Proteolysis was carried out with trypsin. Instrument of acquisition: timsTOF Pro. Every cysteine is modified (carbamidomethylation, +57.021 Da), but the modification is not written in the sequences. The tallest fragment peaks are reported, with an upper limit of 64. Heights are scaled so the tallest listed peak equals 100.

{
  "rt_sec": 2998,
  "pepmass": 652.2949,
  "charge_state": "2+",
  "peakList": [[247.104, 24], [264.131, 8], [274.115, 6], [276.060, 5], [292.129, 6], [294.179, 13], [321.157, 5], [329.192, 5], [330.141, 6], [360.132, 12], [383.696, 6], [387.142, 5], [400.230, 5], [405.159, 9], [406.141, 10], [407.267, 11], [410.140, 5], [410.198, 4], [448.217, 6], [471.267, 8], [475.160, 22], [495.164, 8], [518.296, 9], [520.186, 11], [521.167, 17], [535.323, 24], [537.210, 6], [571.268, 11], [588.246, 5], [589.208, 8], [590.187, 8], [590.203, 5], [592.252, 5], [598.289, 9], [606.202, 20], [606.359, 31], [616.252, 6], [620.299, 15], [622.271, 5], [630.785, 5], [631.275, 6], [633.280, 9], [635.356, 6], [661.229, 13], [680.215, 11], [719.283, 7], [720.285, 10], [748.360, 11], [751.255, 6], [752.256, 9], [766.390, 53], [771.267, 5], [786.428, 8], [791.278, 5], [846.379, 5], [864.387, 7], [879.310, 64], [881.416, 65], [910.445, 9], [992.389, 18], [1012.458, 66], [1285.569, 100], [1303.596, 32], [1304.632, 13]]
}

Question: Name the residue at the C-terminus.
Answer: That is lysine (K).

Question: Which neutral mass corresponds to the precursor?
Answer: Applying (m/z − 1.00728) × 2 yields 1302.575 Da.

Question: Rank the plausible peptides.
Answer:
  QYMDCAQIFK, 0.99

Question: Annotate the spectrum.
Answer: 264.131 a(2)+; 274.115 b(2)-H2O+; 292.129 b(2)+; 294.179 y(2)+; 360.132 int CAQ; 383.696 y(6)++; 405.159 b(3)-H2O+; 406.141 b(3)-NH3+; 407.267 y(3)+; 410.140 int YMD; 475.160 int DCAQ; 518.296 y(4)-NH3+; 520.186 b(4)-H2O+; 521.167 b(4)-NH3+; 535.323 y(4)+; 606.359 y(5)+; 680.215 b(5)-H2O+; 751.255 b(6)-H2O+; 766.390 y(6)+; 864.387 y(7)-NH3+; 879.310 b(7)-H2O+; 881.416 y(7)+; 992.389 b(8)-H2O+; 1012.458 y(8)+